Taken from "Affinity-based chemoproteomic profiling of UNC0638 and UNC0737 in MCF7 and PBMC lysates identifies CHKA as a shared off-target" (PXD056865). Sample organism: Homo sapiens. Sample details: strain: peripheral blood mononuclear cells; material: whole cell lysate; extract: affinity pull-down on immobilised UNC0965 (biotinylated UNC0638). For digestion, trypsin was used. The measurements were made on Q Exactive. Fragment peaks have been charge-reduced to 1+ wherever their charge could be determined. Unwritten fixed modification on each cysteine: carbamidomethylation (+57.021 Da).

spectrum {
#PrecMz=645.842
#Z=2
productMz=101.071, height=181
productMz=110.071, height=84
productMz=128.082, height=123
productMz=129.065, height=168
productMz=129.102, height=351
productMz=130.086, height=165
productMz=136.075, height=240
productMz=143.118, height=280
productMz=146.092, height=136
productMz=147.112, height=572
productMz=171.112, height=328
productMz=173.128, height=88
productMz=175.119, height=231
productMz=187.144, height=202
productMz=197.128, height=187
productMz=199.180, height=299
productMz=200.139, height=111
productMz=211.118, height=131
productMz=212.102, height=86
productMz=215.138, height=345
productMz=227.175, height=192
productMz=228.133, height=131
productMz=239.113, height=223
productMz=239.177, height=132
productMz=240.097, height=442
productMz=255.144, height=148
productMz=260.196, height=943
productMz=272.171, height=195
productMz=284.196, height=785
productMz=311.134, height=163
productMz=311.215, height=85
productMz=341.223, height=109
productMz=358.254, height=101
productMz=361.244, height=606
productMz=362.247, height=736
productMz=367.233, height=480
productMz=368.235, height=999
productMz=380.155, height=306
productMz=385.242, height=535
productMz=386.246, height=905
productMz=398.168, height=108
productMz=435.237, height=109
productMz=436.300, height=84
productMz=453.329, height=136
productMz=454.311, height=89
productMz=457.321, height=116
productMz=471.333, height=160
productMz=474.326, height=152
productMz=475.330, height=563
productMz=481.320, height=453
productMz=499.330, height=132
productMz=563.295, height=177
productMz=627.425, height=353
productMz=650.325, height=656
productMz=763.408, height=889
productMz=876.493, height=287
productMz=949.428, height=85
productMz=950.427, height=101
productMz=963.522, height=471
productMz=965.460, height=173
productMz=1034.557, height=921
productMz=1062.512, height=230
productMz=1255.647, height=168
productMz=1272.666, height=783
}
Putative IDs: {"QQASILSQYPR": "firm"}
Modifications: none
Calculated mass: 1289.6728 Da
Intensity explained: 30%
Cleavages seen: 9 of 10
From protein: Telomerase protein component 1 (TEP1, Q99973)
Explained peaks: 101.071: a1, 136.075: imm Y, 175.119: y1, 239.113: b2-H2O, 240.097: b2-NH3, 255.144: y2-NH3, 272.171: y2, 311.134: b3-NH3, 385.242: int ASIL, 398.168: b4-NH3, 435.237: y3, 563.295: y4, 650.325: y5, 763.408: y6, 876.493: y7, 963.522: y8, 1034.557: y9